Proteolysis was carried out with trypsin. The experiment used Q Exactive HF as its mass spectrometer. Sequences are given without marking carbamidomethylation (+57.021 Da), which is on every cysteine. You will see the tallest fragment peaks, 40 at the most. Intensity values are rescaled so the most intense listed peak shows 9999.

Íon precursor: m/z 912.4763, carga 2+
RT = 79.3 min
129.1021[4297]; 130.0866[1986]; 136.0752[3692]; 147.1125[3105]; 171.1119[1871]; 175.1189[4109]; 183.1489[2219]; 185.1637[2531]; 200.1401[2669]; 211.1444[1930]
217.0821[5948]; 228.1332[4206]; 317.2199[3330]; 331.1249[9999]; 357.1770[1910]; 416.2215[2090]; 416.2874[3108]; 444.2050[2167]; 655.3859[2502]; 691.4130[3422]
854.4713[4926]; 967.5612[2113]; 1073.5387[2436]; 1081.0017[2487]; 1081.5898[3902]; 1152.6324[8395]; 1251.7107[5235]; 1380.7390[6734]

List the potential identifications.
SENIEVANLYFQVGLK (secure, 99%)

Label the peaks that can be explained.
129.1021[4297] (y1-H2O); 130.0866[1986] (y1-NH3); 136.0752[3692] (imm(Y)); 147.1125[3105] (y1); 171.1119[1871] (internal VA); 175.1189[4109] (?); 183.1489[2219] (?); 185.1637[2531] (?); 200.1401[2669] (internal NI-CO); 211.1444[1930] (?)
217.0821[5948] (b2); 228.1332[4206] (internal NI); 317.2199[3330] (y3); 331.1249[9999] (b3); 357.1770[1910] (internal ENI); 416.2215[2090] (?); 416.2874[3108] (y4); 444.2050[2167] (b4); 655.3859[2502] (?); 691.4130[3422] (y6)
854.4713[4926] (y7); 967.5612[2113] (y8); 1073.5387[2436] (?); 1081.0017[2487] (?); 1081.5898[3902] (y9); 1152.6324[8395] (y10); 1251.7107[5235] (y11); 1380.7390[6734] (y12)